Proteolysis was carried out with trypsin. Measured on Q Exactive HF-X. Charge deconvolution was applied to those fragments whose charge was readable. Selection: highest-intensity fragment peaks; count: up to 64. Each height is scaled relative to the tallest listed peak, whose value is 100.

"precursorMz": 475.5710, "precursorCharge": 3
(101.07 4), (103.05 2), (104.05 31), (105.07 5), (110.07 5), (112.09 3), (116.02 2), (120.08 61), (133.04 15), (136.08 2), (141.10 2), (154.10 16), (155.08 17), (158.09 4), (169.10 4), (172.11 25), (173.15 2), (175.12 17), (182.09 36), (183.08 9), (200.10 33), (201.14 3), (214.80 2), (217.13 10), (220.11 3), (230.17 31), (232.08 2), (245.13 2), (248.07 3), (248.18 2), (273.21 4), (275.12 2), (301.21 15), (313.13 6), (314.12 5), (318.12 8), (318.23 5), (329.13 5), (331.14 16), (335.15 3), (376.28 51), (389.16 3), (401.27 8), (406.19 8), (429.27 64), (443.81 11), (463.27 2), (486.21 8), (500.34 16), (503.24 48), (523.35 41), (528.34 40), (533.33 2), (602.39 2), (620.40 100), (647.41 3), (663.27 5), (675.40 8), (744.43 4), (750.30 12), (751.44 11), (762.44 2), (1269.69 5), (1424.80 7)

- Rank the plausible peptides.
  #1 (tmt)-AQVFSC(cam)PAC(cam)R (prob. 99%)

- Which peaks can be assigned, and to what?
  429.27 -> b2 | 120.08 -> imm. F | 503.24 -> y4 | 528.34 -> b3 | 230.17 -> cleaved tag | 175.12 -> y1 | 500.34 -> a3 | 133.04 -> imm. C(cam) | 301.21 -> b1 | 750.30 -> y6 | 318.12 -> y2-NH3 | 406.19 -> y3 | 401.27 -> a2 | 486.21 -> y4-NH3 | 675.40 -> b4 | 663.27 -> y5 | 329.13 -> internal C(cam)PA | 744.43 -> b5-H2O | 158.09 -> y1-NH3 | 101.07 -> imm. Q | 273.21 -> a1 | 112.09 -> imm. R-NH3 | 647.41 -> a4 | 335.15 -> y2 | 389.16 -> y3-NH3 | 762.44 -> b5

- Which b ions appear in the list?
  b1, b2, b3, b4 and b5.

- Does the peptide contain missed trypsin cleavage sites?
  Zero.

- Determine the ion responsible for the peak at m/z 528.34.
  You are looking at b3 at m/z 528.34, which corresponds to the first 3 residues (AQV), charge 1+.

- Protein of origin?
  E3 ubiquitin-protein ligase UHRF1 (UHRF1, Q96T88), residues 754 to 763 (shared; other genes: 1).